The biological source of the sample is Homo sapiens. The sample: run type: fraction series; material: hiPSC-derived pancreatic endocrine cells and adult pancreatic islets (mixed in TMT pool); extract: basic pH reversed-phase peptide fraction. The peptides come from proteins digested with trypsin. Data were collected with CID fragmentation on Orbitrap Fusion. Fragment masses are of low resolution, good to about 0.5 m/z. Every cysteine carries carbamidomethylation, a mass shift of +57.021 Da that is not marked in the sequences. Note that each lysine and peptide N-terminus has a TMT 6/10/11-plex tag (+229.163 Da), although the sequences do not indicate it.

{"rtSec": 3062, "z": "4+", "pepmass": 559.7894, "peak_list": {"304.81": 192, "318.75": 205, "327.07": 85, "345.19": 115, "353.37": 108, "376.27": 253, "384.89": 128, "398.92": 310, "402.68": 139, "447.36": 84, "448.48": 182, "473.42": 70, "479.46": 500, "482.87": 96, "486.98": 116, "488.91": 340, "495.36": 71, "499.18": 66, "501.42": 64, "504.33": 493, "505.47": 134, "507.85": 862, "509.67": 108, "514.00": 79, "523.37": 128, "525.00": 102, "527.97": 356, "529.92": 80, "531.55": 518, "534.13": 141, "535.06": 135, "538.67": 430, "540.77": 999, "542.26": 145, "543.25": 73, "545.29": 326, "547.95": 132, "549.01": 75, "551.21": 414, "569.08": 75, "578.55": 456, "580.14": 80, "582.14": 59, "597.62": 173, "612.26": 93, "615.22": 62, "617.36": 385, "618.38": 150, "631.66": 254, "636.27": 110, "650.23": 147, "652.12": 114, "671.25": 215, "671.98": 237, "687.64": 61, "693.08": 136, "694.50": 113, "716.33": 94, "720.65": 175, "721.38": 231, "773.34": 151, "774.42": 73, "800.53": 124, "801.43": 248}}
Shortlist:
* DGPHCVSSCPHGVLGAK (prob. 99%)
Mods: only the fixed ones
Monoisotopic mass: 2235.1294 Da
Mass error: -0.4 ppm
Intensity explained: 43%
Organism: Homo sapiens
Precursor neutral mass: 2235.128 Da
Marked peaks: 540.77 (b13+++), 507.85 (b12+++), 504.33 (y3+), 578.55 (b14+++), 617.36 (y4+), 488.91 (b11+++), 398.92 (b5++), 376.27 (y1+), 671.25 (y11++), 318.75 (b4++), 773.34 (y6+), 618.38 (y4+ 13C), 505.47 (y3+ 13C), 345.19 (b1+), 636.27 (b4+), 716.33 (y5+), 447.36 (y2+), 774.42 (y6+ 13C), 499.18 (b3+), 615.22 (b9++)